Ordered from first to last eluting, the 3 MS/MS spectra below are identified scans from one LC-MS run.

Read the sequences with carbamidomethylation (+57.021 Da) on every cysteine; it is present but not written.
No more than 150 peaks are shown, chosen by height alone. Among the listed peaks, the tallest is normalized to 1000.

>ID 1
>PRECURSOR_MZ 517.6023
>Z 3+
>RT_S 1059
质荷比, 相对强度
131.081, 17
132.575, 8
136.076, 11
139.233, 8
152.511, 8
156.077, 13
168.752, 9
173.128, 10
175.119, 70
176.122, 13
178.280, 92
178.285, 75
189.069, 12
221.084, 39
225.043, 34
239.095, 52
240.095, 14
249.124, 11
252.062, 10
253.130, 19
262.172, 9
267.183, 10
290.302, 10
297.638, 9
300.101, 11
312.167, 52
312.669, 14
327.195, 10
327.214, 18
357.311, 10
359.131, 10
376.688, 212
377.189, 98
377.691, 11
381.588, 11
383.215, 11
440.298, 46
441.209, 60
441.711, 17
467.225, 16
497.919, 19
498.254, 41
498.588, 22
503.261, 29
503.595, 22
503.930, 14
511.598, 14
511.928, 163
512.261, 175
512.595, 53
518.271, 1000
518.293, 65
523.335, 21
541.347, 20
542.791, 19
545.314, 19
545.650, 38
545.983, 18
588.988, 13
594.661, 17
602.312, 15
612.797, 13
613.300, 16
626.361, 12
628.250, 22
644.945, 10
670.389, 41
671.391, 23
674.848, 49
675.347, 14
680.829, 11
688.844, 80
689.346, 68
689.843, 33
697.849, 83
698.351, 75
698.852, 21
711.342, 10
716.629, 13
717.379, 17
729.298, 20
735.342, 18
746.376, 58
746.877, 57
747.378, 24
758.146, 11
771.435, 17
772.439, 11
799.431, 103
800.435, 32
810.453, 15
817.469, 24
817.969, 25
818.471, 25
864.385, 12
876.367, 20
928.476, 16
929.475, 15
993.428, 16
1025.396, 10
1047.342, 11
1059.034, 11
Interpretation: RGLITEEERYER
Probability correct: 99%
Modifications: none; Neutral mass: 1549.785 Da; Order not shown by the fragments: G2-L3, Y10-E11
Ions assigned: immonium Y 136.08; y1 175.12; y1 iso1 176.12; b5-18^2+ 262.17; y4^2+ 312.17; y4^2+ iso1 312.67; b3 327.21; y5^2+ 376.69; y5^2+ iso1 377.19; y5^2+ iso2 377.69; b4 440.30; y6^2+ 441.21; y6^2+ iso1 441.71; y3 467.23; precursor-18^3+ 511.60; precursor-17^3+ 511.93; precursor-17^3+ iso1 512.26; precursor-17^3+ iso2 512.60; b5-18 523.34; b5 541.35; b9^2+ 542.79; y9^2+ 612.80; y9^2+ iso1 613.30; b6 670.39; b6 iso1 671.39; b11^2+ 688.84; b11^2+ iso1 689.35; b11^2+ iso2 689.84; y11^2+ 697.85; y11^2+ iso1 698.35; y11^2+ iso2 698.85; y5-17 735.34; a7 771.44; a7 iso1 772.44; b7 799.43; b7 iso1 800.44; y6-17 864.39; b8 928.48; b8 iso1 929.48; y7-17 993.43

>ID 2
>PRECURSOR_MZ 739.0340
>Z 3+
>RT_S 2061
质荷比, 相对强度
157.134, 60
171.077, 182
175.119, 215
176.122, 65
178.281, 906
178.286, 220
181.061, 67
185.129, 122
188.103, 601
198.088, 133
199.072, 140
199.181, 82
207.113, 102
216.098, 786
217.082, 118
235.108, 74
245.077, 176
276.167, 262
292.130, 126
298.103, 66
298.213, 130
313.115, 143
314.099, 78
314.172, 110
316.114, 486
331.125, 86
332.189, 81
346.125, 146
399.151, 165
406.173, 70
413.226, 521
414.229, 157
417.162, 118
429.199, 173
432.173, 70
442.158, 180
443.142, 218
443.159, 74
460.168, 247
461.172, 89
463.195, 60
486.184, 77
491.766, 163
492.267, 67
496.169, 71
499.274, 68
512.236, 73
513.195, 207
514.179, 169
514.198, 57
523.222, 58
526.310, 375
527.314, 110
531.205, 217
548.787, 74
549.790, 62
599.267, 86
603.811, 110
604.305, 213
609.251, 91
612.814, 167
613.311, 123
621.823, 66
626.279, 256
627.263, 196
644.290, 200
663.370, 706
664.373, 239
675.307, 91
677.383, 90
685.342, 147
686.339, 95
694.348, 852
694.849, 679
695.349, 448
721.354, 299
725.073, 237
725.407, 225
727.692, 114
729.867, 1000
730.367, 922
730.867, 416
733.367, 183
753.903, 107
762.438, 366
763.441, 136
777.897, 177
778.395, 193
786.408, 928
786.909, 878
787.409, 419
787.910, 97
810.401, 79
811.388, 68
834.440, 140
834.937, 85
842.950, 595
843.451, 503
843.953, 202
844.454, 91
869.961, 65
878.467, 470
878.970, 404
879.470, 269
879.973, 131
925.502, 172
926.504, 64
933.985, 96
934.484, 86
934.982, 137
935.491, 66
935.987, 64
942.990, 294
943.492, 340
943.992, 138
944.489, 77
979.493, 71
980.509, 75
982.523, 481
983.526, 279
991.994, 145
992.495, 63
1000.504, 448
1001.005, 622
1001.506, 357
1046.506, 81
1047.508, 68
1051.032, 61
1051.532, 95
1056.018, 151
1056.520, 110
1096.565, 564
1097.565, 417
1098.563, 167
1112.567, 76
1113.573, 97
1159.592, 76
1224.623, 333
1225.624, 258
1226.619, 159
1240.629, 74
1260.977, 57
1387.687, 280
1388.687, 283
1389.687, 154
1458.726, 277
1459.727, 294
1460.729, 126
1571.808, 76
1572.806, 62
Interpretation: NTDEALLAYQNGYVHLHTR
Probability correct: 98%
Modifications: none; Neutral mass: 2214.080 Da; Order not shown by the fragments: none
Ions assigned: internal AL-28 157.13; y1 175.12; y1 iso1 176.12; internal AL 185.13; a2 188.10; b2-18 198.09; b2-17 199.07; internal AY-28 207.11; b2 216.10; internal TD 217.08; internal AY 235.11; internal DE 245.08; y2 276.17; internal YQ 292.13; internal DEA-18 298.10; internal ALL 298.21; b3-18 313.12; b3-17 314.10; internal EAL 314.17; internal DEA 316.11; b3 331.13; y5^2+ 332.19; internal TDE 346.13; internal YQN 406.17; y3 413.23; y3 iso1 414.23; internal TDEA 417.16; internal DEAL 429.20; a4 432.17; b4-18 442.16; b4-17 443.14; b4-18 iso1 443.16; b4 460.17; b4 iso1 461.17; internal YQNG 463.20; y8^2+ 491.77; y8^2+ iso1 492.27; b5-18 513.20; b5-17 514.18; b5-18 iso1 514.20; y4 526.31; y4 iso1 527.31; b5 531.21; y9^2+ 548.79; y10-18^2+ 603.81; y10-17^2+ 604.31; y10^2+ 612.81; y10^2+ iso1 613.31; b6-18 626.28; b6-17 627.26; b6 644.29; y5 663.37; y5 iso1 664.37; y11-18^2+ 685.34; y11^2+ 694.35; y11^2+ iso1 694.85; y11^2+ iso2 695.35; y12-17^2+ 721.35; y12^2+ 729.87; y12^2+ iso1 730.37; y12^2+ iso2 730.87; precursor-17^3+ 733.37; y6 762.44; y6 iso1 763.44; y13-17^2+ 777.90; y13-17^2+ iso1 778.40; y13^2+ 786.41; y13^2+ iso1 786.91; y13^2+ iso2 787.41; y13^2+ iso3 787.91; b8-18 810.40; b8-17 811.39; y14-17^2+ 834.44; y14-17^2+ iso1 834.94; y14^2+ 842.95; y14^2+ iso1 843.45; y14^2+ iso2 843.95; y14^2+ iso3 844.45; y15-17^2+ 869.96; y15^2+ 878.47; y15^2+ iso1 878.97; y15^2+ iso2 879.47; y15^2+ iso3 879.97; y7 925.50; y7 iso1 926.50; y16-18^2+ 933.99; y16-18^2+ iso1 934.48; y16-18^2+ iso2 934.98; y16-18^2+ iso3 935.49; y16^2+ 942.99; y16^2+ iso1 943.49; y16^2+ iso2 943.99; y16^2+ iso3 944.49; y8 982.52; y8 iso1 983.53; y17-17^2+ 991.99; y17-17^2+ iso1 992.50; y17^2+ 1000.50; y17^2+ iso1 1001.01; y17^2+ iso2 1001.51; y18^2+ 1051.03; y18^2+ iso1 1051.53; y9 1096.57; y9 iso1 1097.57; y9 iso2 1098.56; y10 1224.62; y10 iso1 1225.62; y10 iso2 1226.62; y11 1387.69; y11 iso1 1388.69; y11 iso2 1389.69; y12 1458.73; y12 iso1 1459.73; y12 iso2 1460.73; y13 1571.81; y13 iso1 1572.81

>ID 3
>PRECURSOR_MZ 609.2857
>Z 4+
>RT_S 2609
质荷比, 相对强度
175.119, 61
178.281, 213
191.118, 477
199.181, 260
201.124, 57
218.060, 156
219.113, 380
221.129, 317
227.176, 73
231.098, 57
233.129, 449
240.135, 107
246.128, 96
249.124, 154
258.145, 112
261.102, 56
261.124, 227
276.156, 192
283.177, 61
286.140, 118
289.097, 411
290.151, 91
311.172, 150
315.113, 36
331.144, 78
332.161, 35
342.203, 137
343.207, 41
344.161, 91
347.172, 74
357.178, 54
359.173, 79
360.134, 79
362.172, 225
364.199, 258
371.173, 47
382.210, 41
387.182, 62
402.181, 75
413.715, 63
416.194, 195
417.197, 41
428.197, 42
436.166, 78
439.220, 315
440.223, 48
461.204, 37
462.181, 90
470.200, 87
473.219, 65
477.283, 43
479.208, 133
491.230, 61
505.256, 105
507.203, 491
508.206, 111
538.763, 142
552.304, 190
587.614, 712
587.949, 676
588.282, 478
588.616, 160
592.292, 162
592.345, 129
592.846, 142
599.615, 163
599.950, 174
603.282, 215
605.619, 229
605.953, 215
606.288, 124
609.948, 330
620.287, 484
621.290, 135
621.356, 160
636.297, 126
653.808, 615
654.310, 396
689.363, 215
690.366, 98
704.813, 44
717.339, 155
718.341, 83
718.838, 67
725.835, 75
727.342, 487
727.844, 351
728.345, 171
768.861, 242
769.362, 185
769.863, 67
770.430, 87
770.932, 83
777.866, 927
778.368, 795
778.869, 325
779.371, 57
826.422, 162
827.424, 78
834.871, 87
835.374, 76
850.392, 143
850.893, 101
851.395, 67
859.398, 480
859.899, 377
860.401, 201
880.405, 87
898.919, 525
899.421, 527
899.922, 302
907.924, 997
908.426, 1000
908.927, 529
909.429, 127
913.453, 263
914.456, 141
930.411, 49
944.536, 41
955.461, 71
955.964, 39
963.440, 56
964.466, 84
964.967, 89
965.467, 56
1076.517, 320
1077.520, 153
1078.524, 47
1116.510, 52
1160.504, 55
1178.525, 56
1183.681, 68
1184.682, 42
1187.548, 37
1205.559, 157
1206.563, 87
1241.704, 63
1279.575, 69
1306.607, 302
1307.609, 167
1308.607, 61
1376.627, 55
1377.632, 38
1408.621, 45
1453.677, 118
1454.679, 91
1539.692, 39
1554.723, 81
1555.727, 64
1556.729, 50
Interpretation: FAAGCLPYTFTEYSHHLYEK
Probability correct: 99%
Modifications: only the fixed ones; Neutral mass: 2433.114 Da; Order not shown by the fragments: F1-A2, E19-K20
Ions assigned: a2 191.12; internal GC 218.06; b2 219.11; internal TF-28 221.13; internal TE 231.10; internal PY-28 233.13; internal TF 249.12; y2-18 258.15; internal PY 261.12; y2 276.16; internal AGC 289.10; b3 290.15; internal GCL 331.14; internal PYT-18 344.16; b4 347.17; internal AAGC 360.13; internal PYT 362.17; internal CLP 371.17; internal AGCL 402.18; y6^2+ 413.72; internal GCLP 428.20; y3 439.22; y3 iso1 440.22; a5 479.21; b5 507.20; b5 iso1 508.21; y8^2+ 538.76; y4 552.30; a6 592.29; y9^2+ 603.28; y14^3+ 605.62; y14^3+ iso1 605.95; y14^3+ iso2 606.29; b6 620.29; b6 iso1 621.29; y10^2+ 653.81; y10^2+ iso1 654.31; y5 689.36; y5 iso1 690.37; b7 717.34; b7 iso1 718.34; y11^2+ 727.34; y11^2+ iso1 727.84; y11^2+ iso2 728.35; y12-18^2+ 768.86; y12-18^2+ iso1 769.36; y12-18^2+ iso2 769.86; y12^2+ 777.87; y12^2+ iso1 778.37; y12^2+ iso2 778.87; y12^2+ iso3 779.37; y6 826.42; y6 iso1 827.42; y13-18^2+ 850.39; y13-18^2+ iso1 850.89; y13-18^2+ iso2 851.40; y13^2+ 859.40; y13^2+ iso1 859.90; y13^2+ iso2 860.40; b8 880.41; y14-18^2+ 898.92; y14-18^2+ iso1 899.42; y14-18^2+ iso2 899.92; y14^2+ 907.92; y14^2+ iso1 908.43; y14^2+ iso2 908.93; y14^2+ iso3 909.43; y7 913.45; y7 iso1 914.46; y15-18^2+ 955.46; y15-18^2+ iso1 955.96; b9-18 963.44; y15^2+ 964.47; y15^2+ iso1 964.97; y15^2+ iso2 965.47; y8 1076.52; y8 iso1 1077.52; y8 iso2 1078.52; y9-18 1187.55; y9 1205.56; y9 iso1 1206.56; y10 1306.61; y10 iso1 1307.61; y10 iso2 1308.61; y11 1453.68; y11 iso1 1454.68; y12 1554.72; y12 iso1 1555.73; y12 iso2 1556.73

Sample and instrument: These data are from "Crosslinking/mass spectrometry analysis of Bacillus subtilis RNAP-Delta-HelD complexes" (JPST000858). Experimental condition: organism: Bacillus subtilis; material: purified RNA polymerase complex; genotype: RNAP from helD and rpoE (delta) deletion strain; treatment: none (RNAP alone); extract: SEC-enriched crosslinked peptides; fraction: SEC fraction 8. The peptides result from digestion with trypsin. Instrument: Orbitrap Fusion Lumos.